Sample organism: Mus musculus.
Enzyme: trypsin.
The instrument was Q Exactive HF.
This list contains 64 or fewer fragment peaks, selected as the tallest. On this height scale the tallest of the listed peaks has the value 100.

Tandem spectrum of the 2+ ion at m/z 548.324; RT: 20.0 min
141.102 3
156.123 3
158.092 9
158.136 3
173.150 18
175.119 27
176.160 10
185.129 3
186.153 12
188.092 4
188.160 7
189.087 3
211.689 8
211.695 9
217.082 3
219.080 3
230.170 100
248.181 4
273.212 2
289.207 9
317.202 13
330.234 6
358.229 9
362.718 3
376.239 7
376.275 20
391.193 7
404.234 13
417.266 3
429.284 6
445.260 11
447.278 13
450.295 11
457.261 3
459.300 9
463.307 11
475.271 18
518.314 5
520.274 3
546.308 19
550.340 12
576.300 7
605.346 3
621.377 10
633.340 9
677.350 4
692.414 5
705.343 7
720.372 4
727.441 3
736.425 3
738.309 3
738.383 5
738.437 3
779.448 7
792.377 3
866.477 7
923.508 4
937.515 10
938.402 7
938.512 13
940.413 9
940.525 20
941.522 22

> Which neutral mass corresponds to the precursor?
Computed: 1094.633 Da. Method: (m/z − 1.00728) × 2.

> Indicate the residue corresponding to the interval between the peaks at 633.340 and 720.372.
The separation is 87.032, consistent with serine (S) at residue mass 87.032.

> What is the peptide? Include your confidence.
(+229.16)-SSAASSK(+229.16)
How sure: high

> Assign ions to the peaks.
  230.170 cleaved tag
  289.207 a1
  317.202 b1
  376.239 a2
  376.275 y1
  404.234 b2
  447.278 a3
  457.261 b3-H2O
  463.307 y2
  475.271 b3
  518.314 a4
  546.308 b4
  550.340 y3
  605.346 a5
  621.377 y4
  633.340 b5
  692.414 y5
  720.372 b6
  779.448 y6

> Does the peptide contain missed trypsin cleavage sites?
No site was missed.

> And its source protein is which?
Elongation factor Ts, mitochondrial (Tsfm, Q9CZR8), residues 40 to 46.